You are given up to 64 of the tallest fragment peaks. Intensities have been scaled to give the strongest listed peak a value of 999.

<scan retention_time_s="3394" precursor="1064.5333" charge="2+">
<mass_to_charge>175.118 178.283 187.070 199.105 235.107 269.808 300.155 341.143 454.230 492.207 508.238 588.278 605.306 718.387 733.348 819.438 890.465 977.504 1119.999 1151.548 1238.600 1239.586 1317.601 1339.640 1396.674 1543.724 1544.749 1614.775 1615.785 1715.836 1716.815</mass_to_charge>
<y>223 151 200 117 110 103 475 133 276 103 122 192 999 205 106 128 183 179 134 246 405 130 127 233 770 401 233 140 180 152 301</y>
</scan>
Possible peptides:
1. DAIITAFGTSSSSATLPTTMR (confidence 99%)
Modifications: none
Precursor error: +0.1 ppm
Intensity explained: 73%
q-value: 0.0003
Observed mass: 2127.052 Da
Peak assignments:
605.306	y5
1396.674	y14
300.155	b3
1238.600	b13
1543.724	y15
1151.548	b12
1339.640	y13
175.118	y1
718.387	y6
187.070	b2
588.278	y5-NH3
890.465	b9
1615.785	y16 13C
977.504	b10
1715.836	y17
1614.775	y16
819.438	y7
199.105	int(PT)

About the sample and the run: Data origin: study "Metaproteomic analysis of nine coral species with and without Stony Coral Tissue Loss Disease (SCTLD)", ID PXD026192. Experimental condition: organism: Dichocoenia stokesii; material: coral nubbin (tissue with skeleton). The peptides result from digestion with trypsin. Instrument used: Orbitrap Fusion Lumos.